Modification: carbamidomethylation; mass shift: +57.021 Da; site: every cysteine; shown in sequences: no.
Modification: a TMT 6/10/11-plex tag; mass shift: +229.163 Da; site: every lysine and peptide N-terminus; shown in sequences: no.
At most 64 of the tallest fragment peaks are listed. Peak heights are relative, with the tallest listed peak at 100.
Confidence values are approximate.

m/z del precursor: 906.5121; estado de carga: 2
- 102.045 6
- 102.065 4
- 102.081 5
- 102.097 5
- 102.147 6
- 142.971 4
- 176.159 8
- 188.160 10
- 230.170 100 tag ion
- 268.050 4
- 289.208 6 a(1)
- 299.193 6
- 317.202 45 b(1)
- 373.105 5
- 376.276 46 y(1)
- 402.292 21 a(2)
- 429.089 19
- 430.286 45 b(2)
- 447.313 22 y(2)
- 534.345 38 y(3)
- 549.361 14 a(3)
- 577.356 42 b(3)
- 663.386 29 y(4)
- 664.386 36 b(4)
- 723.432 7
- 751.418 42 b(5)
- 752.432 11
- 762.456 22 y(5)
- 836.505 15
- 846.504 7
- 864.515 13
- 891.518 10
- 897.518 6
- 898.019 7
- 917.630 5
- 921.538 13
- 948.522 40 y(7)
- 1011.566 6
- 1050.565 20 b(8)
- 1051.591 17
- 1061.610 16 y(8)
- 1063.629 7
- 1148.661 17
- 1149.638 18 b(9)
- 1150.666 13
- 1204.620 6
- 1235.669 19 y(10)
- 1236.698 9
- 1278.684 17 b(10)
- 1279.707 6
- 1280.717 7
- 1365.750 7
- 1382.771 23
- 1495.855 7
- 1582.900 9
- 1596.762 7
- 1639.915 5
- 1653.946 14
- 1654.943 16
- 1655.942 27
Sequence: SLFSSIGEVESAK (prob. 99%)
Modifications: only the fixed ones
Chemical formula: C75[13C]8H136N16[15N]2O26
Theoretical neutral mass: 1811.0082 Da
Precursor mass error: +0.8 ppm
Matched intensity: 63%
Bond coverage: 11 of 12
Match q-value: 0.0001
Taxon: Rattus norvegicus
Residues the ladder does not order: G7-E8

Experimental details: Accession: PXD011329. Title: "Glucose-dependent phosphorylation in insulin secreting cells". The sample material stems from Rattus norvegicus. Conditions of this sample: strain: INS-1E; material: cell lysate; medium: Krebs-Ringer bicarbonate HEPES buffer; multiplexed conditions: high glucose 16.7 mM and low glucose 2.5 mM at 5, 30 and 60 min. Digestion of the proteins employed trypsin. Acquisition was done on LTQ Orbitrap Elite.